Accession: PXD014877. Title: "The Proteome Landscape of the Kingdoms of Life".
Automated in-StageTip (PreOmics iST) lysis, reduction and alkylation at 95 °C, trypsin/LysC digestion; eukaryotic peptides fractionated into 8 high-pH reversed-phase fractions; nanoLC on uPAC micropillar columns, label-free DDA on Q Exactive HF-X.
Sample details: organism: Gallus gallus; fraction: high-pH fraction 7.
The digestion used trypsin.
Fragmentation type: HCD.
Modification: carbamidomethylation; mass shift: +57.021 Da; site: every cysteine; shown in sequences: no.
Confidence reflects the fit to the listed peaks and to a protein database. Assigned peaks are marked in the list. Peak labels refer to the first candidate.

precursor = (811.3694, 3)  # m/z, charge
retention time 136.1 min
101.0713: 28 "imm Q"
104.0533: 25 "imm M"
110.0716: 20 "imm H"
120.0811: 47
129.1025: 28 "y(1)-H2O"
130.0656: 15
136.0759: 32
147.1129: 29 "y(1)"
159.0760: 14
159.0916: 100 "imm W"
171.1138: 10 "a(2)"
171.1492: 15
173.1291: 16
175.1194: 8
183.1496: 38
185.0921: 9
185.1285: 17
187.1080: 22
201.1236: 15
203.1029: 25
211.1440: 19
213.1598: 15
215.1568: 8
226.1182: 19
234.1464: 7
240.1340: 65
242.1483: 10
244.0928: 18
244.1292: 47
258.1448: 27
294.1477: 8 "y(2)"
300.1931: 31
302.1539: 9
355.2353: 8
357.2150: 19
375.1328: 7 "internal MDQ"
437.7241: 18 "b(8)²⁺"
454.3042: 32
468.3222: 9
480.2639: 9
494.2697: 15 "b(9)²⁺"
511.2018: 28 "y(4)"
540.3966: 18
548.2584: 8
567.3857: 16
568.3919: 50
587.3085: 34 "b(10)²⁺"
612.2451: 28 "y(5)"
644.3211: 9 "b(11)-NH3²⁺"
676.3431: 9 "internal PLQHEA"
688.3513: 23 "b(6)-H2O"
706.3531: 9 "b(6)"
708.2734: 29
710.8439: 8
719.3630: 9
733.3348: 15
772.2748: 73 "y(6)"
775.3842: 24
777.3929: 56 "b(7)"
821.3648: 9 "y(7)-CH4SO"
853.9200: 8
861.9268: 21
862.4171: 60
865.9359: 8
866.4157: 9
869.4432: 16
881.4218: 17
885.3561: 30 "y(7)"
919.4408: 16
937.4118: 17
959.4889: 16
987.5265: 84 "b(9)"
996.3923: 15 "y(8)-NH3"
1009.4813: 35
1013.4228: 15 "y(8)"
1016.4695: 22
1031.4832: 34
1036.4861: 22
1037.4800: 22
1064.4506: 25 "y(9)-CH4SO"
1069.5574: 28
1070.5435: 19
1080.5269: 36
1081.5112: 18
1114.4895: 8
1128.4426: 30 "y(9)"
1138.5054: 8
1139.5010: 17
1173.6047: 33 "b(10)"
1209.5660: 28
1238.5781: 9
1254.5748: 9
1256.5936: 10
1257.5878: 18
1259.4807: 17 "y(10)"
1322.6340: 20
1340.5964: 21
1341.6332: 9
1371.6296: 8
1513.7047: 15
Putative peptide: TPLQHEAPLWMDQLCTGCM[Oxidation]K
Certainty: very high
Mods: oxidation on M19
Calculated mass: 2431.0793 Da
Precursor error: +2.9 ppm
Explained intensity: 37%
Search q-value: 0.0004
Neutral mass: 2431.086 Da